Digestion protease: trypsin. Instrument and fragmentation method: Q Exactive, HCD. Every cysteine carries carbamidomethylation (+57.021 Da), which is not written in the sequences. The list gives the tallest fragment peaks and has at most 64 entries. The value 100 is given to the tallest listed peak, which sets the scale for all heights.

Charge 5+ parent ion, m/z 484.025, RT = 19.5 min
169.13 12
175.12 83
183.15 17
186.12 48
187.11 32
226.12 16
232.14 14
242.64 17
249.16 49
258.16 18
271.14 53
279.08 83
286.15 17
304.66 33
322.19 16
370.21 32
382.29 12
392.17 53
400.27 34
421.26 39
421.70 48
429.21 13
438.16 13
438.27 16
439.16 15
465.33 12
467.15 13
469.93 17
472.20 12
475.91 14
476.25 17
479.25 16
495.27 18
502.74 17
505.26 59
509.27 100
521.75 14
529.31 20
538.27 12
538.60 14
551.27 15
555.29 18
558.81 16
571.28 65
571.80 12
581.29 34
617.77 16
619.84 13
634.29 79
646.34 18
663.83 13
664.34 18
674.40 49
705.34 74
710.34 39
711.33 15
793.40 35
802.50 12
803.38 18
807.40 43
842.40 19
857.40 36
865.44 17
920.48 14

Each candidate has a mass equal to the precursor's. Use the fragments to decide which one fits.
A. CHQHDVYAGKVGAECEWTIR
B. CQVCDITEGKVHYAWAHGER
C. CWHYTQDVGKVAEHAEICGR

C: CWHYTQDVGKVAEHAEICGR. Matched b and y ions per candidate: 1 for A, 1 for B and 12 for C.

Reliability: high, 99%
Peaks accounted for: y(1) (175.12), y(2) (232.14), y(3) (392.17), y(7)++ (421.70), y(13)+++ (475.91), y(13)+++ iso1 (476.25), y(4) (505.26), y(9)++ (521.75), y(10)++ (571.28), y(5) (634.29), y(12)++ (663.83), y(12)++ iso1 (664.34), y(6) (705.34), y(7) (842.40)